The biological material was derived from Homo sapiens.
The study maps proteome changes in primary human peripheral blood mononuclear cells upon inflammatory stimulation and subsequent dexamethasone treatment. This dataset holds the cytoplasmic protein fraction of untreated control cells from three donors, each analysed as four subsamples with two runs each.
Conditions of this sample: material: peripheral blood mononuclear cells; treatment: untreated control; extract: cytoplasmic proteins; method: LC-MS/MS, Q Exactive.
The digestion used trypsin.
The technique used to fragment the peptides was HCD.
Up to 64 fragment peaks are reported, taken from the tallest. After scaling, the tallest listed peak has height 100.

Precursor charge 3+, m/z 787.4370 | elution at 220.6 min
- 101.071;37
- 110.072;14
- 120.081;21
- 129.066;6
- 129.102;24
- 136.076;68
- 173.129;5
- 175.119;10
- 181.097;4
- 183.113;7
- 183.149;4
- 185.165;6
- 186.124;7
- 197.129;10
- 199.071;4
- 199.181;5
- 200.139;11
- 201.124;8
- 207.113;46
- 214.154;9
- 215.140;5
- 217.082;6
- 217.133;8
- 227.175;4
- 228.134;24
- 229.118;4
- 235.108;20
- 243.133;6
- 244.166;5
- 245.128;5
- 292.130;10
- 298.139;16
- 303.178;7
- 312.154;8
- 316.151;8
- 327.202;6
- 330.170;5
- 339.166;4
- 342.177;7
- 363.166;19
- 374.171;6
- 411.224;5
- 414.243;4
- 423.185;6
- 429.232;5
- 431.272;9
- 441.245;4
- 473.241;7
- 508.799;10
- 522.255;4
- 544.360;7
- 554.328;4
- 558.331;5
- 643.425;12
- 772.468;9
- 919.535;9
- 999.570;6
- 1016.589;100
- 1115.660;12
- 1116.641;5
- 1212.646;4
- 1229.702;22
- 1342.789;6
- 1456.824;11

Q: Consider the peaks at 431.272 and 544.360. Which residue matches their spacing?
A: The residue matching the gap of 113.088 is leucine or isoleucine (L/I), residue mass 113.084.

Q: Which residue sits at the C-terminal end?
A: Residue: arginine (R).

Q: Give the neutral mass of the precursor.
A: From (m/z − 1.00728) × 3 we get 2359.289 Da.

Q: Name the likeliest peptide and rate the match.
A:
1) AYQIDTVINLNVPFEVIKQR	99%

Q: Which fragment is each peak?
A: y1 175.119; y2 303.178; y3 431.272; y4 544.360; y5 643.425; y6 772.468; y7 919.535; y8 1016.589; y8^2+ 508.799; y9 1115.660; y9^2+ 558.331; y10 1229.702; y11 1342.789; y12 1456.824; y17^2+ 999.570; b2 235.108; b3 363.166; y3-17 414.243; a2 207.113; int. TV-28 173.129; int. TV-18 183.113; int. VP 197.129; int. DT-18 199.071; int. IN-28 200.139; int. TV 201.124; int. DT 217.082; int. PF-28 217.133; int. IN 228.134; int. ID 229.118; int. PF 245.128; int. YQ 292.130; int. DTV-18 298.139; int. DTV 316.151; int. VIN 327.202; int. NLN 342.177; int. PFE 374.171; int. IDTV 429.232; int. NLNV 441.245; int. VPFE 473.241; imm(Q) 101.071; imm(F) 120.081; imm(Y) 136.076

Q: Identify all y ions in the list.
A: y1, y2, y3, y4, y5, y6, y7, y8, y9, y10, y11, y12 and y17.